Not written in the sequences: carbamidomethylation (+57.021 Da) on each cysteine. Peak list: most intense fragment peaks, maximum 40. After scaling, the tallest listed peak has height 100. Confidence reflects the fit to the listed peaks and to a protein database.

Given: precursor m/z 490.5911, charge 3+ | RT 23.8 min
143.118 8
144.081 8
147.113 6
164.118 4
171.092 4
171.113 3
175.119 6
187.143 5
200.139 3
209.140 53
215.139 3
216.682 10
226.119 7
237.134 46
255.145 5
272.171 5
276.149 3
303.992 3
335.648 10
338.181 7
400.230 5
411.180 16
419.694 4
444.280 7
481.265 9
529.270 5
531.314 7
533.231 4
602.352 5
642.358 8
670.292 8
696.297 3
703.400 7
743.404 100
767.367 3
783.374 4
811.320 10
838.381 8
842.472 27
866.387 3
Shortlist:
#1 LQHASTETASPSIK: 90%
Mods: none; Elemental formula: C62H104N18O23; Calculated monoisotopic mass: 1468.7522 Da; Mass error: -0.5 ppm; Share of listed intensity explained: 8%; Bond coverage: 5 of 13; From protein: Neuron navigator 1 (NAV1, A0AAA9TZB0); Organism: Bos taurus; Residues whose order the peaks leave open: L1-E7, P11-I13
Peak annotations: y1 = 147.113, y4 = 444.280, y5 = 531.314, y6 = 602.352, y7 = 703.400, b7 = 767.367
Further peaks fit a co-eluting peptide: HVTLEQPR (2+, m/z 490.27): y1 = 175.119, b2 = 237.134, y2 = 272.171, b3 = 338.181, y3 = 400.230, y4 = 529.270, y5 = 642.358, y6 = 743.404, y7 = 842.472

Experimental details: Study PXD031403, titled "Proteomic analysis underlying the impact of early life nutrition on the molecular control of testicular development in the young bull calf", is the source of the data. Derived from Bos taurus. Conditions of this sample: material: testes parenchyma. Proteolytic enzyme: trypsin. Spectra were recorded on Q Exactive using HCD fragmentation.